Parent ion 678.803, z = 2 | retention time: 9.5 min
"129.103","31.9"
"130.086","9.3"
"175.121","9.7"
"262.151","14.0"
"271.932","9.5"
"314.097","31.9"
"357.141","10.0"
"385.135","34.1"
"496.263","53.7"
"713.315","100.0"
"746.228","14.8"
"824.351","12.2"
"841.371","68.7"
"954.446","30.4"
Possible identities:
1. EDSALQGC(cam)PHSR, probability 99%
Calculated monoisotopic mass: 1355.5888 Da | Explained intensity: 82% | Bonds covered: 6 of 11 | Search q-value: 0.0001 | Observed mass: 1355.591 Da
Peak annotations: 713.32 y6, 841.37 y7, 496.26 y4, 385.14 b4-H2O, 314.10 b3-H2O, 954.45 y8, 262.15 y2, 824.35 y7-NH3, 175.12 y1

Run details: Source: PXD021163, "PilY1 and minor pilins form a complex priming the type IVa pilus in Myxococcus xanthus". The origin of the sample is Myxococcus xanthus DK 1622. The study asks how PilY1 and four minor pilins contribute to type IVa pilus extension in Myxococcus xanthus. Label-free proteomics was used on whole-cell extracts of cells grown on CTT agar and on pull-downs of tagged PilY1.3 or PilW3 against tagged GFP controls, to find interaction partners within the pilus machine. Sample conditions: strain: DK1622 derivative. For digestion, trypsin was used. Instrument used: Q Exactive.